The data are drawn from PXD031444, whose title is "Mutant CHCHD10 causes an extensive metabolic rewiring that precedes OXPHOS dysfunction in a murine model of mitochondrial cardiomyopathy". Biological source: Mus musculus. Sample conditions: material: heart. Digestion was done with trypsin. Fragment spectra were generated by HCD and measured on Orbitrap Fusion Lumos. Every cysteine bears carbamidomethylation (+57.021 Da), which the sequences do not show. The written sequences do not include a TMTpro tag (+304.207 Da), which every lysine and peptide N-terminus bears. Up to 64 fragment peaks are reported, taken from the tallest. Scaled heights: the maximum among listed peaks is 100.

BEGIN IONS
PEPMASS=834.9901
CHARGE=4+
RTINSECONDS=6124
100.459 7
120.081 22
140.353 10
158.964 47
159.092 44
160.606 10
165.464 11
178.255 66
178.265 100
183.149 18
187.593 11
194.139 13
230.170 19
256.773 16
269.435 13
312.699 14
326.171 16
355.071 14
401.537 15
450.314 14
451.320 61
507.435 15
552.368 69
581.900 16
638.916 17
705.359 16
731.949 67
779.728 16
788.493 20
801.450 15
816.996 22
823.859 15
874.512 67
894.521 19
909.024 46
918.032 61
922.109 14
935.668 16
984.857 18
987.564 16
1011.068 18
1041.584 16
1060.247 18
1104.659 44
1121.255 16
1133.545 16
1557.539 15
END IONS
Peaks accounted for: 451.320 is y1 +K, 552.368 is y2 +T, 894.521 is y5 +DNL, 1104.659 is y7 +PL, 581.900 is b5++, 638.916 is b6++ +N, 731.949 is b8++ +GE, 788.493 is b9++ +L, 816.996 is b10++ +G, 874.512 is b11++ +D, 918.032 is b12++ +S, 1011.068 is b13++ +W, 909.024 is b12-H2O++, 326.171 is int. PLD, 159.092 is Imm-W
Plausible peptides:
- KVVNLNGELGDSWIVPLDNLTK 99%
Error: +1.1 ppm; Share of listed intensity explained: 48%; Bond coverage: 12 of 21; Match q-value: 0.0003; Residues whose order the peaks leave open: K1-L5, G7-E8, I14-V15, P16-L17, D18-L20